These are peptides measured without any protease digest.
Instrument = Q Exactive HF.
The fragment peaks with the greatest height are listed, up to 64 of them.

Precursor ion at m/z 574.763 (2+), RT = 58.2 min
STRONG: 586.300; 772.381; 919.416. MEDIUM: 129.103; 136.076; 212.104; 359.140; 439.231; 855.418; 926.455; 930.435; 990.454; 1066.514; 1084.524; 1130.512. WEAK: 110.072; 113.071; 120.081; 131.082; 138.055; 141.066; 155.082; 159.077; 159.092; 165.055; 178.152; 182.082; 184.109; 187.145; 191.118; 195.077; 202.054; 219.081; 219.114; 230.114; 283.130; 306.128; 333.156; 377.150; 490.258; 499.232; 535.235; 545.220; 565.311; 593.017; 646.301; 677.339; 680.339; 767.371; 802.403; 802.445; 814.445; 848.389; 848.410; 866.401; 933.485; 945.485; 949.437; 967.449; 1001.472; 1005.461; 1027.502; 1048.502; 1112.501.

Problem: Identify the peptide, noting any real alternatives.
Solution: GTAM[+15.9949]WFRTY, 99%

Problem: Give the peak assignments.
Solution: Imm-F 120.081 | a2 131.082 | Imm-Y 136.076 | b2-H2O 141.066 | b2 159.077 | Imm-W 159.092 | y1 182.082 | b3-H2O 212.104 | internal AM[+15.9949] 219.081 | b3 230.114 | y2 283.130 | b4-H2O 359.140 | b4 377.150 | y3 439.231 | internal WFR 490.258 | b5-CH4SO 499.232 | b5-H2O 545.220 | y4 586.300 | b6-CH4SO 646.301 | y5 772.381 | b7-CH4SO 802.403 | b7-H2O 848.389 | y6-CH4SO 855.418 | b7 866.401 | y6 919.416 | y7-CH4SO 926.455 | b8-H2O 949.437 | b8 967.449 | y7 990.454 | y8-CH4SO 1027.502

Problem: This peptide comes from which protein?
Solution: Protein HID1 (HID1, Q8IV36), residues 752 to 760.

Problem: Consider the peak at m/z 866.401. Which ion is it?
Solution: m/z 866.401: b7, the first 7 residues (GTAMWFR), charge 1+.

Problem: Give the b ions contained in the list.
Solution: b2, b3, b4, b7 and b8.

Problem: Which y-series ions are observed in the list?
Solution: y1, y2, y3, y4, y5, y6 and y7.